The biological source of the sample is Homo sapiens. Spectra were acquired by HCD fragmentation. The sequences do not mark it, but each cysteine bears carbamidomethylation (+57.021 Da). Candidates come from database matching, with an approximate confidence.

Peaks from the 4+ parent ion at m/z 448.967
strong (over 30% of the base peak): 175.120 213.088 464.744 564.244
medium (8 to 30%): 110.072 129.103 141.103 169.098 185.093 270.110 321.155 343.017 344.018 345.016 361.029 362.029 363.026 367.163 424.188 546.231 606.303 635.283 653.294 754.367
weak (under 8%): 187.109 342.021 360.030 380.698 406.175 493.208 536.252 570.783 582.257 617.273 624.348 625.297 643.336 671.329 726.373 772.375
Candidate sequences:
* APGPDGSAPDPAHYRER - 0.90
PTMs: none; Chemical formula: C76H113N25O26; Protein match: ER degradation-enhancing alpha-mannosidase-like protein 2 (EDEM2, Q9BV94); Neutral mass: 1791.839 Da
Annotated peaks: [(110.072, "imm(H)"), (141.103, "a2"), (169.098, "b2"), (175.120, "y1"), (185.093, "int(PD-28)"), (213.088, "int(PD)"), (270.110, "int(GPD)"), (367.163, "int(PGPD)"), (380.698, "y5^2+"), (424.188, "int(PGPDG)"), (464.744, "y7^2+"), (564.244, "b7-18"), (570.783, "y9^2+"), (582.257, "b7"), (606.303, "y10^2+"), (625.297, "a8"), (635.283, "b8-18"), (653.294, "b8"), (754.367, "int(PAHYRE)")]